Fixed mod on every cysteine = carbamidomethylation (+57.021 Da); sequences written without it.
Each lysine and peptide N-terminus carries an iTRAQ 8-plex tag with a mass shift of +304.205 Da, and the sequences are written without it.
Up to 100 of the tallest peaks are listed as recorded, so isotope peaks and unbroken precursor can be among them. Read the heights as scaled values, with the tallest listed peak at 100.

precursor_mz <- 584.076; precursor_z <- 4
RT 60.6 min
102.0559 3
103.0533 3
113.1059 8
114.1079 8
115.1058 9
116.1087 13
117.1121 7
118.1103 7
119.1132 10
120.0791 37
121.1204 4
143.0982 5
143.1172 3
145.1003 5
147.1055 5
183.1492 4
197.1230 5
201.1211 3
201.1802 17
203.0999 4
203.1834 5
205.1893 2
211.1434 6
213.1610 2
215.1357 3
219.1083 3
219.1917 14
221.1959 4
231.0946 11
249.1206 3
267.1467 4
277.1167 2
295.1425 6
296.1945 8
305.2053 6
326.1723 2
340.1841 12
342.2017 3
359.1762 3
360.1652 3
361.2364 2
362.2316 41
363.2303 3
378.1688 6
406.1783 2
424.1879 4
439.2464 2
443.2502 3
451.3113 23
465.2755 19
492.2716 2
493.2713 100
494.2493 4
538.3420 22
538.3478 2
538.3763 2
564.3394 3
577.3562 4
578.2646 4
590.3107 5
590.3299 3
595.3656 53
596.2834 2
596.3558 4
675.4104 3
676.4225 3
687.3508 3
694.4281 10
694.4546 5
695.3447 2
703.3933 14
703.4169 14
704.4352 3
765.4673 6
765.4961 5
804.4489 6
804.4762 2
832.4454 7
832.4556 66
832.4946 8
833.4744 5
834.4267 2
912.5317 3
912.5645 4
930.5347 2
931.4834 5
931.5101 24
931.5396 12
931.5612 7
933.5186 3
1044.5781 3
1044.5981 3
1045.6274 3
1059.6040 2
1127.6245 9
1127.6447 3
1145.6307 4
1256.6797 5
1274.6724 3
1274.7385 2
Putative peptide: GMPLEVITEFFAVGSK
P(correct): 0.99
Monoisotopic mass: 2332.2962 Da
Intensity explained: 63%
Bonds covered: 15 of 15
Observed mass: 2332.275 Da
Peak assignments: 113.1059 reporter ion; 114.1079 reporter ion; 115.1058 reporter ion; 116.1087 reporter ion; 117.1121 reporter ion; 118.1103 reporter ion; 119.1132 reporter ion; 121.1204 reporter ion; 183.1492 internal PL-CO; 203.0999 internal TE-CO; 211.1434 internal PL; 215.1357 internal IT; 231.0946 internal TE; 249.1206 internal EF-CO; 267.1467 internal FF-CO; 277.1167 internal EF; 295.1425 internal FF; 340.1841 internal PLE; 342.2017 internal LEV; 362.2316 b1; 451.3113 y1; 465.2755 a2; 493.2713 b2; 538.3478 y2; 577.3562 y3-H2O; 590.3299 b3; 595.3656 y3; 675.4104 a4; 676.4225 y4-H2O; 694.4281 y4; 703.4169 b4; 765.4673 y5; 804.4489 a5; 832.4556 b5; 912.5317 y6; 931.5101 b6; 1044.5981 b7; 1059.6040 y7; 1127.6447 b8-H2O; 1145.6307 b8; 1256.6797 b9-H2O; 1274.6724 b9

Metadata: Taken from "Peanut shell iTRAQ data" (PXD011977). The sample was taken from Arachis hypogaea. Sample conditions: run type: fraction series; material: shell; extract: high-pH reversed-phase peptide fraction; itraq channels: mixed treatment conditions. Proteins were digested with trypsin. Acquisition was done on TripleTOF 5600.